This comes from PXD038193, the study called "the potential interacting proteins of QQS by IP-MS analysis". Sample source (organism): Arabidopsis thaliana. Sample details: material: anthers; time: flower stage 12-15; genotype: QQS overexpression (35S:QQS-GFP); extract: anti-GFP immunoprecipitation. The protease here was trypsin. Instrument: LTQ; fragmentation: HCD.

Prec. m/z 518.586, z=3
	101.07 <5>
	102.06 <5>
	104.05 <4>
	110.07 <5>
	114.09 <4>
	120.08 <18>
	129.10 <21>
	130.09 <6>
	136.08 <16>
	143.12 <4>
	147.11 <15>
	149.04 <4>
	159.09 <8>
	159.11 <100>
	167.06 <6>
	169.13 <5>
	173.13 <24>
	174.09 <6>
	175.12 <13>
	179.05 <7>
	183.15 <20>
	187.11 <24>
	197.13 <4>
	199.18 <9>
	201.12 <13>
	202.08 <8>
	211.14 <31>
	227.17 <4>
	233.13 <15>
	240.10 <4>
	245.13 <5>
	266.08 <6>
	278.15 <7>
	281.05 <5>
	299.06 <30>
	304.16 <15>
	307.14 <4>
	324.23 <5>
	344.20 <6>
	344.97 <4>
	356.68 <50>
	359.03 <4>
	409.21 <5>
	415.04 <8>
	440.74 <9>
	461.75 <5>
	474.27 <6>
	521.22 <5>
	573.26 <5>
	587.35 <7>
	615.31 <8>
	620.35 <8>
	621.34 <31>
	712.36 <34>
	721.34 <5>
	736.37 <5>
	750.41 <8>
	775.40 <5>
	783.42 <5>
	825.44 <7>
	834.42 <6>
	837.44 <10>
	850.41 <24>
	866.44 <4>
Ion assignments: 147.11 is y(1) +K, 866.44 is y(6), 201.12 is b(2) +IS, 129.10 is y(1)-H2O, 130.09 is y(1)-NH3, 173.13 is a(2), 101.07 is imm Q, 102.06 is imm E, 120.08 is imm F, 159.09 is imm W
Best match: ISTEQEWEEFKK (highly likely)
Mods: none
Formula: C70H104N16O24
Explained intensity: 16%
Cleavages seen: 3 of 11
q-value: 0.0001
Neutral mass: 1552.736 Da